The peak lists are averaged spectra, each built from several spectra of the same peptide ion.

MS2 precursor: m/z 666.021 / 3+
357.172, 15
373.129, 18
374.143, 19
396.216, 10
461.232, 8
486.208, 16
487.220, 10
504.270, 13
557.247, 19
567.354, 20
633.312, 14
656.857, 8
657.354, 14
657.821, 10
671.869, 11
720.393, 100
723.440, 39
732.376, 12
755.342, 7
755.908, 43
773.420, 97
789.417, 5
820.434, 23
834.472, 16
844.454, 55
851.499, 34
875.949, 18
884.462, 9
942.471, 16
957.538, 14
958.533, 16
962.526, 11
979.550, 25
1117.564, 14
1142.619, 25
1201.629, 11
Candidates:
- LDQEAPTVYQQGVHIGIK - high
Modified residues: none
Formula: C89H142N24O28
Monoisotopic mass: 1995.0425 Da
Intensity explained: 59%
Backbone bonds with an ion: 11 of 17
Peak annotations:
- 567.354: y5
- 723.440: y7
- 851.499: y8
- 979.550: y9
- 1142.619: y10
- 671.869: y12++
- 720.393: y13++
- 755.908: y14++
- 820.434: y15++
- 884.462: y16++
- 357.172: b3
- 486.208: b4
- 557.247: b5
- 755.342: b7
- 834.472: y8-NH3
- 962.526: y9-NH3
- 875.949: y16-NH3++
- 373.129: internal-DQE
- 461.232: internal-PTVY
- 487.220: b4 13C

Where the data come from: The material is from Zea mays. MS2 fragmentation method: CID.